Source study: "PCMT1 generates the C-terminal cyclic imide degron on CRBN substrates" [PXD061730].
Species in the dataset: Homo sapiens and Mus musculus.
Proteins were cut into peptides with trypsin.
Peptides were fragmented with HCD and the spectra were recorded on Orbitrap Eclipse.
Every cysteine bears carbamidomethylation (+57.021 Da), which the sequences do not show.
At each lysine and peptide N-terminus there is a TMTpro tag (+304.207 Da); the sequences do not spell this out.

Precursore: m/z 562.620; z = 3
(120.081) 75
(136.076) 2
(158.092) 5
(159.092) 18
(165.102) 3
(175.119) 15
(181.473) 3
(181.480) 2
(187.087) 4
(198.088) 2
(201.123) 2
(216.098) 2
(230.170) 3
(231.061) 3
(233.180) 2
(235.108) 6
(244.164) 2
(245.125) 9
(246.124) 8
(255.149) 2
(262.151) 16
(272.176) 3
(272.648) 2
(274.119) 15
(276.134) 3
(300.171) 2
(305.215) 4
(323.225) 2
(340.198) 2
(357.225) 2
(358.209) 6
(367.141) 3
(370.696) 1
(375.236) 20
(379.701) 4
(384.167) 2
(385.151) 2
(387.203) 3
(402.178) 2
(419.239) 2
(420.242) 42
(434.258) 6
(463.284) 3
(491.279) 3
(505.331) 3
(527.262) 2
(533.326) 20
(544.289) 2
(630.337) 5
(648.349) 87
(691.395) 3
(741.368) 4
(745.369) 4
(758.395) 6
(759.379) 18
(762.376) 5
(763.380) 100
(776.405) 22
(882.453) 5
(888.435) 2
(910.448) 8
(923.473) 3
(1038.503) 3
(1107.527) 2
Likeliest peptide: DLDDFQSWLSR, 0.99
Modifications: only the fixed ones | Formula: C69[13C]7H113N17[15N]2O24 | Calculated mass: 1684.8381 Da | Share of listed intensity explained: 89% | Bond coverage: 9 of 10 | Measured neutral mass: 1684.838 Da
Assigned peaks:
| m/z | ion |
|---|---|
| 763.380 | b4 |
| 648.349 | b3 |
| 120.081 | F immonium |
| 420.242 | b1 |
| 776.405 | y6 |
| 533.326 | b2 |
| 375.236 | y3 |
| 759.379 | y6-NH3 |
| 159.092 | W immonium |
| 262.151 | y2 |
| 175.119 | y1 |
| 274.119 | int. SW |
| 245.125 | y2-NH3 |
| 910.448 | b5 |
| 246.124 | int. SW-CO |
| 758.395 | y6-H2O |
| 358.209 | y3-NH3 |
| 882.453 | a5 |
| 630.337 | b3-H2O |
| 158.092 | y1-NH3 |
| 305.215 | whole tag |
| 379.701 | y6-H2O^2 |
| 745.369 | b4-H2O |
| 272.176 | int. WL-CO |
| 1038.503 | b6 |
| 505.331 | a2 |
| 923.473 | y7 |
| 231.061 | int. DD |
| 276.134 | int. FQ |
| 387.203 | int. SWL |
| 201.123 | int. LS |
| 198.088 | int. QS-H2O |
| 1107.527 | b7-H2O |
| 544.289 | y4-NH3 |
| 402.178 | int. QSW |
| 300.171 | int. WL |
| 272.648 | y4-NH3^2 |
| 357.225 | y3-H2O |
| 216.098 | int. QS |
| 384.167 | int. QSW-H2O |